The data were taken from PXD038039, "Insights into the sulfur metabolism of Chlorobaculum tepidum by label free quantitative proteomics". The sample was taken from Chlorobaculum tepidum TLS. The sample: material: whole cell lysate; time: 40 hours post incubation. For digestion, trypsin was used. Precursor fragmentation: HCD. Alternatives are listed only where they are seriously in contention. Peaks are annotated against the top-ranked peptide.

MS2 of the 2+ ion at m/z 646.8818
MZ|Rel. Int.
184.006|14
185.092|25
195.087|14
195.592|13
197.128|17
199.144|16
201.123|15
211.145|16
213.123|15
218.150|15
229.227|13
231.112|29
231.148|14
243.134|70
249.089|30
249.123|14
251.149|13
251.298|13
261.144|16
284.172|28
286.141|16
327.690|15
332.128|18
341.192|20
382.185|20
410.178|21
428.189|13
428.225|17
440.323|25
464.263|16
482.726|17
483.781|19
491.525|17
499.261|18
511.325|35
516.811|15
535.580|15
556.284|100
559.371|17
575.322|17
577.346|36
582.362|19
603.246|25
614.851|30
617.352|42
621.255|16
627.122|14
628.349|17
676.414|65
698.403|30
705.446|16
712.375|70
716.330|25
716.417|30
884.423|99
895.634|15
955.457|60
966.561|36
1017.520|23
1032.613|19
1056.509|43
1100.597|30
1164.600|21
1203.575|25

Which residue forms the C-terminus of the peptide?
L/I (leucine or isoleucine).

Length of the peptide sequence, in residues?
Peptide length = 11 residues.

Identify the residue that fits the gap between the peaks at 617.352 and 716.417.
Gap: 99.065 | Match: valine (V) | Residue mass: 99.068

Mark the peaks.
199.144 = b2+, 243.134 = y2-H2O+, 261.144 = y2+, 440.323 = internal LVKV, 464.263 = b4+, 483.781 = y8++, 516.811 = b9++, 577.346 = b5+, 617.352 = y5+, 676.414 = b6+, 698.403 = y6-H2O+, 716.417 = y6+, 966.561 = y8+, 1032.613 = b9+

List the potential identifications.
VVQHLVKVEEL (prob. 0.99)
Likely co-fragmented peptide: M(+15.99)TTVDGLFTAGDGVGASGHK (3+, m/z 646.31): 249.089 = b2+, 284.172 = y2+, 341.192 = y3+, 428.225 = y4+, 499.261 = y5+, 556.284 = y6+, 621.255 = b6+, 712.375 = y8+, 884.423 = y10+, 955.457 = y11+, 1056.509 = y12+, 1203.575 = y13+